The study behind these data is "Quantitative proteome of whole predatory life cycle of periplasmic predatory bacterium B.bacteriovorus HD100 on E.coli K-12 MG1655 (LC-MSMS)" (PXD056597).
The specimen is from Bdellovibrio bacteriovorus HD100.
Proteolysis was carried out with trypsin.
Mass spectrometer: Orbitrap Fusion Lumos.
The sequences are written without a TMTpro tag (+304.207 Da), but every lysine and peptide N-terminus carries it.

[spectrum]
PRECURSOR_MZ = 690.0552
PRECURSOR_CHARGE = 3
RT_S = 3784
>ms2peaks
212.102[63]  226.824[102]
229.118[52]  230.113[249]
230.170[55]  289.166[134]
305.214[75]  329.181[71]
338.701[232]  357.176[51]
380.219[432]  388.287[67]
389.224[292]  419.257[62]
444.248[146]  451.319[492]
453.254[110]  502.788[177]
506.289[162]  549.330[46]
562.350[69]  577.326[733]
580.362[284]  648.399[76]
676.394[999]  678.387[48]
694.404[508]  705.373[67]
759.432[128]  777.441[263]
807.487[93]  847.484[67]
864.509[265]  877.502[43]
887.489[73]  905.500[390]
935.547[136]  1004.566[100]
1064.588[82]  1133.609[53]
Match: NSAVTQVEAGLNEK
Probability: 99%
Other candidates: none
Mods: only the fixed ones | Matched intensity: 78% | Backbone bonds with an ion: 13 of 13 | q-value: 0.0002 | Protein: Putative Zn-dependent protease (tldD, Q6MPA1) | Location: 136-149 | Measured neutral mass: 2067.144 Da
Peak labels: y1+ at 451.319, y2+ at 580.362, y3+ at 694.404, y4+ at 807.487, y5+ at 864.509, y6+ at 935.547, y7+ at 1064.588, b1+ at 419.257, b2+ at 506.289, b3+ at 577.326, b4+ at 676.394, b5+ at 777.441, b6+ at 905.500, b7+ at 1004.566, b8+ at 1133.609, y2-H2O+ at 562.350, y3-H2O++ at 338.701, y5-NH3+ at 847.484, b5-H2O+ at 759.432, b6-H2O+ at 887.489, a3+ at 549.330, a4+ at 648.399, a6+ at 877.502, TQ-H2O internal at 212.102, VE internal at 229.118, TQ internal at 230.113, VTQ internal at 329.181, QVE internal at 357.176, cleaved tag at 305.214